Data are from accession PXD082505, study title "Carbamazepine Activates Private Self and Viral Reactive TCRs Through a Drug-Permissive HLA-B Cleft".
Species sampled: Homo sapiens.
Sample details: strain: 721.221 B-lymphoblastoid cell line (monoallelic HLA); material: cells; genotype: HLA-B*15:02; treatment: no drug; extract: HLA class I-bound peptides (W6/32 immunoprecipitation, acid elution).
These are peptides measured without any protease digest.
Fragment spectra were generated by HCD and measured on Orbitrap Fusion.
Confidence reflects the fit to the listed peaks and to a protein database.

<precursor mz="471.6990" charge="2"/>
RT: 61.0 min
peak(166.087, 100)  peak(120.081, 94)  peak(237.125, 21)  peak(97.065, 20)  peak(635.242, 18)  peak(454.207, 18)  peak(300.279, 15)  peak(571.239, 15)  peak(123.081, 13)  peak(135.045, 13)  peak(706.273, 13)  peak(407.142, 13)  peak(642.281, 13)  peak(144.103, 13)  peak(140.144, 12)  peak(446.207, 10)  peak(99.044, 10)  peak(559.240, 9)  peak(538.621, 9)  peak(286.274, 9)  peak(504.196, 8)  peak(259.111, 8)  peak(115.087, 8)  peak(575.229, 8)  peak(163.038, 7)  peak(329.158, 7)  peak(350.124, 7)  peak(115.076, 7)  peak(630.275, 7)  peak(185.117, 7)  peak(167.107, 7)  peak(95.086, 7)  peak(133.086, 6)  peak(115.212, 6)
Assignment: M(+15.99)MAGPMAAF (confidence 0.75); else MM(+15.99)AGPMAAF (confidence 0.20)
Source protein: Cytokine-like nuclear factor N-PAC (GLYR1, Q49A26) | Location: 192-200 | Taxon: Homo sapiens | Precursor neutral mass: 941.383 Da
Peak assignments under the best match: F immonium 120.081; y_1 166.087; y_2 237.125; b_3 350.124; b_4 407.142; b_5 504.196; b_6-CH4SO 571.239; b_6 635.242; b_7-CH4SO 642.281; b_7 706.273